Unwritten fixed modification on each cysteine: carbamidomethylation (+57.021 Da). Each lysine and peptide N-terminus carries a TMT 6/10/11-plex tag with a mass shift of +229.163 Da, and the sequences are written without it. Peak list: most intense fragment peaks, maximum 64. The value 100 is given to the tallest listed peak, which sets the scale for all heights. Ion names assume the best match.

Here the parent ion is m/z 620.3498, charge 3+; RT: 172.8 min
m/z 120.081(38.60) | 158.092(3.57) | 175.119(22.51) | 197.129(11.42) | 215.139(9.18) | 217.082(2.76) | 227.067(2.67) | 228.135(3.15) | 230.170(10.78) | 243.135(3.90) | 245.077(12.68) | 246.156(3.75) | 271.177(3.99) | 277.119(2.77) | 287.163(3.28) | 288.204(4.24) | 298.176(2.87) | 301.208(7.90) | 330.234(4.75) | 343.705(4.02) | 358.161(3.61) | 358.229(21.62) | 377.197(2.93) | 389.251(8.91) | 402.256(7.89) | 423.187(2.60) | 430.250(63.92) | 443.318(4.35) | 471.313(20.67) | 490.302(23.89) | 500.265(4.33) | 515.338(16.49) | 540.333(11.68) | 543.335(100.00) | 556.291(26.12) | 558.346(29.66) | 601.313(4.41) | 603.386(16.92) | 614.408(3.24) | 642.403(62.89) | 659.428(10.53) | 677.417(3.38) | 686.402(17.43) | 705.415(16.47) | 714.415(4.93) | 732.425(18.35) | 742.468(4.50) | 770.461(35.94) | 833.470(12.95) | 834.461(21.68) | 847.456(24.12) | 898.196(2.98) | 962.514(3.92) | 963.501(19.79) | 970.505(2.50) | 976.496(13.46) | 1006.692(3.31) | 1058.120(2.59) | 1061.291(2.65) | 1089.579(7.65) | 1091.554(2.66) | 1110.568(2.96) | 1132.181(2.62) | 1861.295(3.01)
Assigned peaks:
y1-NH3	158.092
y1	175.119
int(IT-H2O)	197.129
int(IT)	215.139
int(ED-CO)	217.082
int(ED-H2O)	227.067
int(VQ)	228.135
whole tag	230.170
int(EL)	243.135
int(ED)	245.077
y2-NH3	271.177
y2	288.204
b1	301.208
int(LED)	358.161
y3	389.251
a2	402.256
b2	430.250
y4	490.302
a3	515.338
b3	543.335
y5	603.386
a4	614.408
b4	642.403
y6-H2O	714.415
y6	732.425
a5	742.468
b5	770.461
y7	847.456
y8	976.496
y9	1089.579
Proposed sequence: AELVQLEDEITTLR (99%)
Chemical formula: C78[13C]4H140N19[15N]O28
Calculated mass: 1858.0250 Da
Precursor error: +1.4 ppm
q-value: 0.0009
Taxon: Homo sapiens
Order not fixed by the main ion series: none

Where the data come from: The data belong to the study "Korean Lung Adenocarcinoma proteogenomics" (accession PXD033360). Source species: Homo sapiens. Sample conditions: material: lung tissue; clinical group: never-smoker lung adenocarcinoma without EGFR or ALK alteration; extract: tryptic peptides, high-pH reversed-phase fraction, global proteome; fraction: 23. The proteins were cleaved with trypsin. Fragmentation was carried out by HCD, with Q Exactive as the instrument.